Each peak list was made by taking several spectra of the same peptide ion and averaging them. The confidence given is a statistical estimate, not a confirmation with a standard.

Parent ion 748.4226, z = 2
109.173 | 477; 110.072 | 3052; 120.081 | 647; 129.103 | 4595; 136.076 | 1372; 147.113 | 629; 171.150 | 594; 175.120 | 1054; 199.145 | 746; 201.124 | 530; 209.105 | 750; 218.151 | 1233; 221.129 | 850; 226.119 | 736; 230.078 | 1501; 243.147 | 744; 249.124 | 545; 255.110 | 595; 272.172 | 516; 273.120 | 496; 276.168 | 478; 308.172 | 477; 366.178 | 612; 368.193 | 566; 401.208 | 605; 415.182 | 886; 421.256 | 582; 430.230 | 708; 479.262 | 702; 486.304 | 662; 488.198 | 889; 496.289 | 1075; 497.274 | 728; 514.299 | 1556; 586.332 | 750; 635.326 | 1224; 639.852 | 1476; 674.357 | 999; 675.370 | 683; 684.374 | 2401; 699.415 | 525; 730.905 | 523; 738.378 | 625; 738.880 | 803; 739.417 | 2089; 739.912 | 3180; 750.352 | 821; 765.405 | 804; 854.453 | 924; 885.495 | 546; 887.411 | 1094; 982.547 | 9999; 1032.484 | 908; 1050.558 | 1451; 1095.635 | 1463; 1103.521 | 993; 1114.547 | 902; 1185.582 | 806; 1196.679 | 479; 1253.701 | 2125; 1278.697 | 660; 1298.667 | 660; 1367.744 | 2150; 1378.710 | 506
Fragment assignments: 129.10 y1-H2O, 147.11 y1, 201.12 y2-NH3, 218.15 y2, 226.12 b2-NH3, 243.15 b2, 255.11 internal-NGT-H2O, 272.17 a3, 273.12 internal-NGT, 430.23 y4, 486.30 a5, 496.29 b5-H2O, 497.27 b5-NH3, 514.30 b5, 586.33 y5, 639.85 b11++, 675.37 b12++, 684.37 y12++, 699.42 y6, 739.42 precursor-H2O++, 739.91 precursor-NH3++, 765.41 internal-PWLRPD, 885.50 y7, 982.55 y8, 1095.64 y9, 1196.68 y10, 1253.70 y11, 1278.70 b11, 1367.74 y12
Potential peptides: {"KNGTLPWLRPDAK": "99%"}
Modifications: none; Elemental formula: C68H110N20O18; Theoretical neutral mass: 1494.8307 Da; Bonds covered: 11 of 12; Protein: S-adenosylmethionine synthase (metK, P0A817); Residues: 154-166; Organism: Escherichia coli

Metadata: Material from Escherichia coli was analysed. Dissociation method: HCD.